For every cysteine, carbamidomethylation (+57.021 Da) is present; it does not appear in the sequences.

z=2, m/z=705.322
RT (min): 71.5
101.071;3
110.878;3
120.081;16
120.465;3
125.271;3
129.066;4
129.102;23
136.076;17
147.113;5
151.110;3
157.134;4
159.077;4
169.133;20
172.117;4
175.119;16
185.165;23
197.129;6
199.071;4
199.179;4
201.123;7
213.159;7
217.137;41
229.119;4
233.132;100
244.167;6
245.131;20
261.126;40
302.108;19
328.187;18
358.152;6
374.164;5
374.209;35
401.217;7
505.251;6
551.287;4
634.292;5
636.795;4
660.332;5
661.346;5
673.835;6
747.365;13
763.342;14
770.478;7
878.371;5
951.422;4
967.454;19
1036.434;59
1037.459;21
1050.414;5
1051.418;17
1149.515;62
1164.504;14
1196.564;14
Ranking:
1. M(ox)IIGTDEESGWR, 99%
PTMs: oxidation on M1 | Monoisotopic mass: 1408.6293 Da | Bonds covered: 7 of 11 | Protein: Dipeptidase PepV (BSQ49_08040, A0A3Q8CKJ9) | Location: 146-157 | Protein's organism: Liquorilactobacillus hordei | Neutral mass: 1408.629 Da | Order not fixed by the main ion series: M1-I2, G4-T5, S9-W11
Peak identities:
m/z 159.077: int GT
m/z 175.119: y1
m/z 197.129: b2-CH4SO
m/z 233.132: a2
m/z 261.126: b2
m/z 374.209: b3
m/z 505.251: y4
m/z 634.292: y5
m/z 763.342: y6
m/z 878.371: y7
m/z 1036.434: y9
m/z 1149.515: y10

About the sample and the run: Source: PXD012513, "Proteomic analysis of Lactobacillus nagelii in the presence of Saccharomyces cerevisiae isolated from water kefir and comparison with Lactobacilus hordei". Recorded for this sample: organism: Liquorilactobacillus hordei; strain: TMW 1.1822; material: whole culture cells; treatment: none (single culture); time: 10 hour; medium: water kefir medium. The protein sample was treated with trypsin for digestion. Recorded with HCD fragmentation (instrument: Q Exactive HF).